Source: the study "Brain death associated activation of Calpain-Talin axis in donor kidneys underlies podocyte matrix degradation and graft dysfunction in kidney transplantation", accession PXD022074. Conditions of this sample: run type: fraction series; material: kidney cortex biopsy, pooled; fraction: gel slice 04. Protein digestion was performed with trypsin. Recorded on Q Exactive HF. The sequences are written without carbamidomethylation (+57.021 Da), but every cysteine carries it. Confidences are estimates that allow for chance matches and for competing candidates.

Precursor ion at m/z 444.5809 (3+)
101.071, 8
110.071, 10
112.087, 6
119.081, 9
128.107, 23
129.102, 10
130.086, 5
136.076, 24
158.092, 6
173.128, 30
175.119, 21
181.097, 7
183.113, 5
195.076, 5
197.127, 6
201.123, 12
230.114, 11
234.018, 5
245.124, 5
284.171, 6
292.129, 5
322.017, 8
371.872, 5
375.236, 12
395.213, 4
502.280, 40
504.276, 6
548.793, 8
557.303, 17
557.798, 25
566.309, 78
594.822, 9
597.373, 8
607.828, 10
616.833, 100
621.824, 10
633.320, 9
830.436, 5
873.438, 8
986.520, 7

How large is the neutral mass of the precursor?
The expression (m/z − 1.00728) × 3 evaluates to 1330.721 Da.

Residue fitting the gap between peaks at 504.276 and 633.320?
The interval measures 129.044 and matches glutamate (E), residue mass 129.043.

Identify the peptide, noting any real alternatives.
VTQLTREELSR
Reliability: 99%

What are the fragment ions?
  175.119 y1
  375.236 y3
  504.276 y4
  633.320 y5
  395.213 y6^2
  502.280 y8^2
  566.309 y9^2
  616.833 y10^2
  201.123 b2
  158.092 y1-NH3
  245.124 y2-NH3
  873.438 y7-NH3
  986.520 y8-NH3
  557.303 y9-H2O^2
  557.798 y9-NH3^2
  607.828 y10-H2O^2
  183.113 b2-H2O
  173.128 a2
  230.114 internal-TQ
  101.071 immonium Q
  112.087 immonium R-NH3

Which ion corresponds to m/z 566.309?
The peak at m/z 566.309 comes from y9^2, that is, the last 9 residues (QLTREELSR), charge 2+.

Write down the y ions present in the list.
y1, y3, y4, y5, y6, y8, y9 and y10.

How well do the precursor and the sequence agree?
Compared with the calculated m/z (444.5808), the error amounts to +0.3 ppm.

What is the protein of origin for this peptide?
Collagen alpha-3(VI) chain (COL6A3, P12111), residues 1205 to 1215.